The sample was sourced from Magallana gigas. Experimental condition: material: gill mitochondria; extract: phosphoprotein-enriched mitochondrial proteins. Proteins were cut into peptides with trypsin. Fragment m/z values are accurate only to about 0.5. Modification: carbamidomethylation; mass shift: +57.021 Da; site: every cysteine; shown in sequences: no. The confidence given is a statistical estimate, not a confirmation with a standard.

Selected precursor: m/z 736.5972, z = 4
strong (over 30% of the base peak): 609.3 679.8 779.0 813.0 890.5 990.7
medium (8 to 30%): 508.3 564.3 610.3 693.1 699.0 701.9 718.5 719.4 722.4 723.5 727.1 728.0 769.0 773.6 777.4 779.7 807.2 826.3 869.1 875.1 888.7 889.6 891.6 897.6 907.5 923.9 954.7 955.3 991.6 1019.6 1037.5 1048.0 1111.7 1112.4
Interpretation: ITHADGGSETIELNHSMNEGQITWFR [90%]
Elemental formula: C126H191N37O43S
Calculated mass: 2942.3617 Da
Share of listed intensity explained: 50%
Cleavages seen: 6 of 25
Order taken from the database: I1-M17, G20-Q21, W24-R26
Fragment matches:
508.3,y3
609.3,y4
722.4,y5
907.5,y7
897.6,b17++
954.7,b18++
679.8,b19+++
1111.7,b21++
779.0,b22+++
813.0,b23+++
890.5,y7-NH3
610.3,y4 M+1
723.5,y5 M+1
891.6,y7-NH3 M+1